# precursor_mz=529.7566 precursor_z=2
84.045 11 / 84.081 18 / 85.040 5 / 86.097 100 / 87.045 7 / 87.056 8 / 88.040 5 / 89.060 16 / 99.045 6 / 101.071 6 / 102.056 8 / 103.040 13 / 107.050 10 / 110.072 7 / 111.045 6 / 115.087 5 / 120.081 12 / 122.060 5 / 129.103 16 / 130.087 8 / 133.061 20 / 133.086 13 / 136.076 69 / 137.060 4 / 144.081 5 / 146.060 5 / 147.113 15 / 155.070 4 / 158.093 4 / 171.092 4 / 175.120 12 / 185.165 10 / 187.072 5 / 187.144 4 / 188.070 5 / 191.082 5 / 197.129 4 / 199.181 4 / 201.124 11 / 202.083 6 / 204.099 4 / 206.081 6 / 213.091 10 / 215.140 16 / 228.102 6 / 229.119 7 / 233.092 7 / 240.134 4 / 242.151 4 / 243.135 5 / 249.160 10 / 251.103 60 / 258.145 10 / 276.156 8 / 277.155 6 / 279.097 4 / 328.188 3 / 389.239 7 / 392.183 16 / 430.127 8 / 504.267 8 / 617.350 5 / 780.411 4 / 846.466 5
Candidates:
1. DYYLDLEK | very high, 99%
Chemical formula: C49H71N9O17; Error: +1.8 ppm; Share of listed intensity explained: 61%; Bonds covered: 6 of 7; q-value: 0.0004; Source protein: AMP deaminase (AMD1, P15274); Organism: Saccharomyces cerevisiae
Peak labels: E-H2O immonium at 84.05 | K-NH3 immonium at 84.08 | L/I immonium at 86.10 | a1+ at 88.04 | E immonium at 102.06 | y1-H2O+ at 129.10 | y1-NH3+ at 130.09 | Y immonium at 136.08 | y1+ at 147.11 | int(LD-CO) at 201.12 | int(LE-CO) at 215.14 | int(LD) at 229.12 | int(LE) at 243.14 | int(YL-CO) at 249.16 | a2+ at 251.10 | y2-H2O+ at 258.15 | y2+ at 276.16 | int(YL) at 277.16 | b2+ at 279.10 | y3+ at 389.24 | int(YLD) at 392.18 | y4+ at 504.27 | y5+ at 617.35 | y6+ at 780.41

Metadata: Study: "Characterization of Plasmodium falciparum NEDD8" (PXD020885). The sample comes from Saccharomyces cerevisiae. The sample: strain: BY4741; material: anti-HA immunoprecipitate of cell lysate; genotype: rub1 deletion expressing HA-tagged P. falciparum NEDD8; treatment: anti-HA immunoprecipitation; medium: YPD; extract: in-gel tryptic digest. The protease used was trypsin. Acquired on Q Exactive HF with HCD.